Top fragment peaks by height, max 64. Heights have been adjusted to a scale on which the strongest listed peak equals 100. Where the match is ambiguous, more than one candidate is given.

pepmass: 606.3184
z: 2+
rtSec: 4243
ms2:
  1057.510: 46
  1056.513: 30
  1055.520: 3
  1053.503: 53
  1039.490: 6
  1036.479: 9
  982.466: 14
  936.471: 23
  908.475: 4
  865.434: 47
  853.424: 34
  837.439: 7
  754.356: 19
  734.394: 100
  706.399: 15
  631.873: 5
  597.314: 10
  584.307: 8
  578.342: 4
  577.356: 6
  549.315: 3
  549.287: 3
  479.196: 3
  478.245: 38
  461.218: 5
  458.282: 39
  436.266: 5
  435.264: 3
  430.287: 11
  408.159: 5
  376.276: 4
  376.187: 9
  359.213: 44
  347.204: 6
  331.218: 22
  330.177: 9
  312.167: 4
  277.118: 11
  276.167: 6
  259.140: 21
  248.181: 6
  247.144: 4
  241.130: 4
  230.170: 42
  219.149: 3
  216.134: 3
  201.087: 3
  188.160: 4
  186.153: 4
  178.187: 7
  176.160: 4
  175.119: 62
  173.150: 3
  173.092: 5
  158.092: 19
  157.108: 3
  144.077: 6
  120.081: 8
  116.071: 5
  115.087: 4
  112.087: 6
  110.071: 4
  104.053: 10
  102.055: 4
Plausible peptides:
1) [TMT6plex]-EVFEMATR (prob. 99%)
Precursor mass error: +0.3 ppm
Explained intensity: 72%
Bond coverage: 6 of 7
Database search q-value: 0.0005
Neutral mass: 1210.622 Da
Order taken from the database: F3-E4
Ions assigned: E immonium at 102.055, M immonium at 104.053, R-17 immonium at 112.087, F immonium at 120.081, y1-18 at 157.108, y1-17 at 158.092, int(AT) at 173.092, y1 at 175.119, int(VF-28) at 219.149, whole tag at 230.170, int(VF) at 247.144, y2-17 at 259.140, y2 at 276.167, int(FE) at 277.118, y3-17 at 330.177, a1 at 331.218, y3 at 347.204, b1 at 359.213, int(VFE) at 376.187, int(FEM) at 408.159, a2 at 430.287, b2 at 458.282, y4-17 at 461.218, y4 at 478.245, int(FEMA) at 479.196, a3 at 577.356, parent-18^2 at 597.314, a4 at 706.399, b4 at 734.394, y6 at 754.356, a5 at 837.439, y7 at 853.424, b5 at 865.434, a6 at 908.475, b6 at 936.471

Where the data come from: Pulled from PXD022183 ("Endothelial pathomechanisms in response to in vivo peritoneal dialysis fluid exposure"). Species sampled: Homo sapiens. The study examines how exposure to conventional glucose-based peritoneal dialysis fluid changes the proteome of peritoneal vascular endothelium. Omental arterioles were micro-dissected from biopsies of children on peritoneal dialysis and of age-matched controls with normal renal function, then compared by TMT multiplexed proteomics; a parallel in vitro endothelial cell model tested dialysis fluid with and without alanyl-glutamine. The digestion used trypsin. The peptide ions were fragmented by HCD; the mass spectrometer was Q Exactive.